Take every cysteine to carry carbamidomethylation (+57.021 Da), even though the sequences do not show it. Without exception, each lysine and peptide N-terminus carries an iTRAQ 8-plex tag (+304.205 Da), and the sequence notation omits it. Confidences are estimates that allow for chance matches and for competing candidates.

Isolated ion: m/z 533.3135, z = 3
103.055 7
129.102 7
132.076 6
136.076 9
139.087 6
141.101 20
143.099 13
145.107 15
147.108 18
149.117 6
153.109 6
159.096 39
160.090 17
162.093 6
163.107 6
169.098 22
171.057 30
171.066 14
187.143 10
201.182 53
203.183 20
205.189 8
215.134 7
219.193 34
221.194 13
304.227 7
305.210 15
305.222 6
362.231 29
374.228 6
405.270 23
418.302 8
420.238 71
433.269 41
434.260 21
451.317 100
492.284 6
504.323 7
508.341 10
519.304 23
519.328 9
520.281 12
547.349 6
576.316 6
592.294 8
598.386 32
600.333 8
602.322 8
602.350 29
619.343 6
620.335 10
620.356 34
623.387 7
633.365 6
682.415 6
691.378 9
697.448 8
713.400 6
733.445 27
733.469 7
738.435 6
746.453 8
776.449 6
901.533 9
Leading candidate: EGLEIMIGK (45%); or other (55%)
Measured neutral mass: 1596.919 Da
Fragment assignments:
ion	m/z
y5(2+)	433.27
b1	434.26
y1	451.32
y2	508.34

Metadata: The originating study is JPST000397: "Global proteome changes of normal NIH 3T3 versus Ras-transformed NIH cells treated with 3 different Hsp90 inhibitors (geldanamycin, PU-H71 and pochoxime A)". Taxonomy: Mus musculus. The sample: material: cultured fibroblast cells; time: 24 h treatment; medium: DMEM with 10% fetal bovine serum; mixed in run: normal NIH-3T3 and Ras-transformed NIH-3T3 cells treated with vehicle (DMSO), geldanamycin, PU-H71 or pochoxime A. Protein digestion was performed with trypsin. Which instrument? TripleTOF 5600.